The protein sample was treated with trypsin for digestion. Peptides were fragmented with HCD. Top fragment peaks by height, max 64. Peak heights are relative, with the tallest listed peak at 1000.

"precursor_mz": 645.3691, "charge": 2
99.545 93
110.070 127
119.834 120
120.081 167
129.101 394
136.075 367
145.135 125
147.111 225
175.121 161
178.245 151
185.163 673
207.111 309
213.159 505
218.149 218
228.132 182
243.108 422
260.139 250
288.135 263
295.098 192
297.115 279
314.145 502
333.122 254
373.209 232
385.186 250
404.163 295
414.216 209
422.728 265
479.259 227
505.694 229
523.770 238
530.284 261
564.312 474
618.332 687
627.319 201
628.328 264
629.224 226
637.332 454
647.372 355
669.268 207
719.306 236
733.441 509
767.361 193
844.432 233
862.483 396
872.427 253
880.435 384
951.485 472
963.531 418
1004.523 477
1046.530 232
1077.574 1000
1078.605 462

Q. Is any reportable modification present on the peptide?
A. Modifications to report: none.

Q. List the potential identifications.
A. {"VLNTETSTLIAK": "99%"}

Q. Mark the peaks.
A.
m/z 129.10: y1-H2O
m/z 147.11: y1
m/z 185.16: a2
m/z 213.16: b2
m/z 218.15: y2
m/z 530.28: y10-H2O++
m/z 733.44: y7
m/z 862.48: y8
m/z 963.53: y9
m/z 1077.57: y10

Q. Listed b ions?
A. b2.

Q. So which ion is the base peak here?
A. m/z 1077.574: y10, the last 10 residues (NTETSTLIAK), charge 1+.

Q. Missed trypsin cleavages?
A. Zero missed sites.